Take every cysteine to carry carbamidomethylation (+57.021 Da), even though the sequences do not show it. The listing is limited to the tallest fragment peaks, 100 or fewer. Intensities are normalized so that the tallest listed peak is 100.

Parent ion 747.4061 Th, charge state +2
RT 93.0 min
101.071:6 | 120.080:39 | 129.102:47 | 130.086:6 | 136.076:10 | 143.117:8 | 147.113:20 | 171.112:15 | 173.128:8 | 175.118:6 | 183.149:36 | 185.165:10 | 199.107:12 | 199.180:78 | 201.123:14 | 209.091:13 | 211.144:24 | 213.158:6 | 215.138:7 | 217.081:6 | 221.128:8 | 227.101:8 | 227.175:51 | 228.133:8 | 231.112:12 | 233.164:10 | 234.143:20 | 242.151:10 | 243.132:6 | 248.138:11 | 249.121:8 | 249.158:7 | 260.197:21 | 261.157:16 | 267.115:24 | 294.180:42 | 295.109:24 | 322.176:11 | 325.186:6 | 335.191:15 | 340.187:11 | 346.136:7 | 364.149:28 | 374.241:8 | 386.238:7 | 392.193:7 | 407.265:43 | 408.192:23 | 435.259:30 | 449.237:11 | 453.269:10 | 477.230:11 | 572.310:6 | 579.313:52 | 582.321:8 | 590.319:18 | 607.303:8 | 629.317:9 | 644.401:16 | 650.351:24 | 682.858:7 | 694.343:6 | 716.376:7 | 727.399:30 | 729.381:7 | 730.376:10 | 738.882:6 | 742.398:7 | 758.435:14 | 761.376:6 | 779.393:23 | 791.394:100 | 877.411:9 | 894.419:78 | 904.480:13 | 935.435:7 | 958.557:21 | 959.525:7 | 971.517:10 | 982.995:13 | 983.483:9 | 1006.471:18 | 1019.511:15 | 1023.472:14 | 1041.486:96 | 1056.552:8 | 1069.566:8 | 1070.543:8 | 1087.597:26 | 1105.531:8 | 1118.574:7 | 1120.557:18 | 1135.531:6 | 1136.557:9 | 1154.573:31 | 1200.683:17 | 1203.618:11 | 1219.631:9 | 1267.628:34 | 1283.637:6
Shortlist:
1) LIFTDIPSAEM(+15.99)IK (prob. 0.85)
Mods: oxidation on M11 | Molecular formula: C68H112N14O21S | Monoisotopic mass: 1492.7847 Da | Bonds covered: 9 of 12 | Observed mass: 1492.798 Da | Residues whose order the peaks leave open: A9-M11
Fragment ions: 147.113 (y1) | 260.197 (y2) | 607.303 (y5) | 694.343 (y6) | 791.394 (y7) | 904.480 (y8) | 1019.511 (y9) | 1120.557 (y10) | 1267.628 (y11) | 227.175 (b2) | 374.241 (b3) | 590.319 (b5) | 129.102 (y1-H2O) | 130.086 (y1-NH3) | 727.399 (y7-CH4SO) | 1056.552 (y10-CH4SO) | 1203.618 (y11-CH4SO) | 572.310 (b5-H2O) | 1069.566 (b10-H2O) | 199.180 (a2) | 738.882 (precursor-NH3++) | 364.149 (int. FTD) | 477.230 (int. IFTD) | 120.080 (immonium F)
Looks chimeric with: EPLLFDEAPFTSK/2 at m/z 747.37, with 227.101 (b2) | 234.143 (y2) | 335.191 (y3) | 340.187 (b3) | 453.269 (b4) | 579.313 (y5) | 650.351 (y6) | 779.393 (y7) | 894.419 (y8) | 1041.486 (y9) | 1154.573 (y10)

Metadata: Protein cleavage by trypsin. Spectra were acquired by HCD fragmentation; the instrument was Orbitrap Exploris 480.